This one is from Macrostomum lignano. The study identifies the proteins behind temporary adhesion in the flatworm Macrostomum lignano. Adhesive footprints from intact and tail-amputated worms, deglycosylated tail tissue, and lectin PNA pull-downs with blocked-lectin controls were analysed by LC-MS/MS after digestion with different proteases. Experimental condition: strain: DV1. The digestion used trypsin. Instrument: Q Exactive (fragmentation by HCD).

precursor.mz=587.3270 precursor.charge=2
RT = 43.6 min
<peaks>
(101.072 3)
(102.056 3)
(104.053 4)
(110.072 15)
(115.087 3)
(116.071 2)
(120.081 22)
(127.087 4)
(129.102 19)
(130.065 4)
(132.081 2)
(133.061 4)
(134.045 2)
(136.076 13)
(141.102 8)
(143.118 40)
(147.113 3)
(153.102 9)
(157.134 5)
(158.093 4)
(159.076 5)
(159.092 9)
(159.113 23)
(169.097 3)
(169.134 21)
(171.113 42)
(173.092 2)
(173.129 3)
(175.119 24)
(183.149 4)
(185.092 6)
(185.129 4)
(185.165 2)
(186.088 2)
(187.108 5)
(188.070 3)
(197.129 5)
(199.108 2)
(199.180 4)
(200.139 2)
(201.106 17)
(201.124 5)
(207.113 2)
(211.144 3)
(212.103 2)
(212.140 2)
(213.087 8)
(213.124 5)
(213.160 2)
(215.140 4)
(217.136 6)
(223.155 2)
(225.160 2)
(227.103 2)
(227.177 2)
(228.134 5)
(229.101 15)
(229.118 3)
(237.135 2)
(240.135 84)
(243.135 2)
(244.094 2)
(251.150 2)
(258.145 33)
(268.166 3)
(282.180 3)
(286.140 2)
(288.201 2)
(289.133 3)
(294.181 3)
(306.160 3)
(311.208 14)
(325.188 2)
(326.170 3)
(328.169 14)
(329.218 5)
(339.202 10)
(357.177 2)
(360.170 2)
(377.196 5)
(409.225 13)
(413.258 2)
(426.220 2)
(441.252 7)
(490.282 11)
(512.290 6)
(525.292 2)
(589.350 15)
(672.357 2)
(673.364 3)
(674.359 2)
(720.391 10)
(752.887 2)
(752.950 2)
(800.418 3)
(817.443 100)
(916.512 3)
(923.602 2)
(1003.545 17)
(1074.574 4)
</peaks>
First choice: VASVPMVLAMR 99%
Mods: none
Formula: C51H92N14O13S2
Precursor error: -1.3 ppm
Intensity explained: 68%
Bond coverage: 10 of 10
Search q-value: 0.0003
Residues the ladder does not order: none
Fragment assignments: 104.053 -> Imm-M | 143.118 -> a2 | 153.102 -> b2-H2O | 157.134 -> int. LA-CO | 158.093 -> y1-NH3 | 159.076 -> int. AS | 159.113 -> int. SV-CO | 169.097 -> int. SV-H2O | 169.134 -> int. VP-CO | 171.113 -> b2 | 175.119 -> y1 | 185.129 -> int. LA | 185.165 -> int. VL-CO | 187.108 -> int. SV | 197.129 -> int. VP | 201.106 -> int. PM-CO | 213.160 -> int. VL | 229.101 -> int. PM | 240.135 -> b3-H2O | 258.145 -> b3 | 289.133 -> y2-NH3 | 306.160 -> y2 | 328.169 -> int. VPM | 339.202 -> b4-H2O | 360.170 -> y3-NH3 | 377.196 -> y3 | 409.225 -> y7++ | 441.252 -> int. PMVL | 490.282 -> y4 | 512.290 -> int. PMVLA | 589.350 -> y5 | 720.391 -> y6 | 800.418 -> y7-NH3 | 817.443 -> y7 | 916.512 -> y8 | 1003.545 -> y9 | 1074.574 -> y10